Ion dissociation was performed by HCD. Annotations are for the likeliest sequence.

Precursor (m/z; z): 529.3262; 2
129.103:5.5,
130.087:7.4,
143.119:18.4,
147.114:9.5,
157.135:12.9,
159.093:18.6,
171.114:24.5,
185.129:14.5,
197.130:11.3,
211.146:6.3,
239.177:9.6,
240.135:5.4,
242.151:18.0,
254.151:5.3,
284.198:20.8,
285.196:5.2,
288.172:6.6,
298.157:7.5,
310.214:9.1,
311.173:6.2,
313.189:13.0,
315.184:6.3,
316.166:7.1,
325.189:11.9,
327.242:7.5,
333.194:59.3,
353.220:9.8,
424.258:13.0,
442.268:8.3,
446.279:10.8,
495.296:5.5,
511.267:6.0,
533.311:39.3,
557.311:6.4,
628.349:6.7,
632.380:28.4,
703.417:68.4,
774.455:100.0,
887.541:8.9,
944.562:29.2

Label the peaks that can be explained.
y7 774.455; y6 703.417; y2 333.194; y4 533.311; y9 944.562; y5 632.380; b2 171.114; b3 284.198; Imm-W 159.093; a2 143.119; int(GIA) 242.151; int(IA) 185.129; int(GIAA) 313.189; int(IA-28) 157.135; y3 446.279; y1 147.114; y8 887.541; y1-17 130.087; y2-17 316.166; y2-18 315.184; y1-18 129.103

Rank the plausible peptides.
* LGIAAVSLWK: 99%

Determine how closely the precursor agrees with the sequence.
The expected m/z is 529.3239, making the error +4.4 ppm.

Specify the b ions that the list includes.
b2 and b3.

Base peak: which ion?
m/z 774.455 represents y7, namely the last 7 residues (AAVSLWK), charge 1+.